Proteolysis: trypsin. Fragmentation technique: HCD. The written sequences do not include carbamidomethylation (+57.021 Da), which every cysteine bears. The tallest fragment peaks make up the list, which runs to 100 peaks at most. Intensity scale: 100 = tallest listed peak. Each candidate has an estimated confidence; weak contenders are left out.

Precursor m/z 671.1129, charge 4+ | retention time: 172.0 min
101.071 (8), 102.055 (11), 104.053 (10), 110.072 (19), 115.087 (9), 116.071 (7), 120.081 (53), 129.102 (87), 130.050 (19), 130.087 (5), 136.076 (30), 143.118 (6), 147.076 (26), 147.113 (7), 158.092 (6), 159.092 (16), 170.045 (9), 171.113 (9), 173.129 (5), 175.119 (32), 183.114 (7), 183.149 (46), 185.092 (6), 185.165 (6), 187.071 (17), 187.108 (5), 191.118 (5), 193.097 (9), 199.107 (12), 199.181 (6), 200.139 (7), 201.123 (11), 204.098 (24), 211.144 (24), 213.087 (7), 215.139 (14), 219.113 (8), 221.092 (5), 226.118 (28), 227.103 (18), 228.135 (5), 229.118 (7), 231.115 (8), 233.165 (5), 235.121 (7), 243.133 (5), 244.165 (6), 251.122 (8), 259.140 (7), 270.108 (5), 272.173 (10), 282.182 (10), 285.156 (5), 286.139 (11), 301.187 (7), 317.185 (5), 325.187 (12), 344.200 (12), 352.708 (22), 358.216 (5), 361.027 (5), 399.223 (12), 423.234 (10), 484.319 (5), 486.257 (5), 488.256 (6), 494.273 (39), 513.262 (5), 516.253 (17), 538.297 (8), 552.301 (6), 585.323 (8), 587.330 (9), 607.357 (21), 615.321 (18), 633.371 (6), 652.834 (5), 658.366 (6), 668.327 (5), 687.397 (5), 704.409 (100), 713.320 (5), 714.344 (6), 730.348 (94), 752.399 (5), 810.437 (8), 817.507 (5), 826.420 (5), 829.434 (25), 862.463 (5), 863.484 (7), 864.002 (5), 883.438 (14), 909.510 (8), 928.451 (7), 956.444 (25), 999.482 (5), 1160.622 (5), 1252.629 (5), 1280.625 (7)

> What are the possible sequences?
1. NRSSAVDPEPQVKLEDVLPLAFTR: 0.99

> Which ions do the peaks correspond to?
101.071 [imm. Q], 102.055 [imm. E], 120.081 [imm. F], 158.092 [y1-17], 175.119 [y1], 259.140 [y2-17], 282.182 [internal PLA], 286.139 [internal AVD], 325.187 [internal PQV], 352.708 [y6^2], 423.234 [y3], 486.257 [internal KLED], 488.256 [a5], 494.273 [y4], 516.253 [b5], 587.330 [a6], 607.357 [y5], 615.321 [b6], 704.409 [y6], 713.320 [b7-17], 730.348 [b7], 752.399 [b14-18^2], 883.438 [b16^2], 928.451 [a9], 956.444 [b9], 1160.622 [y10], 1252.629 [a12], 1280.625 [b12]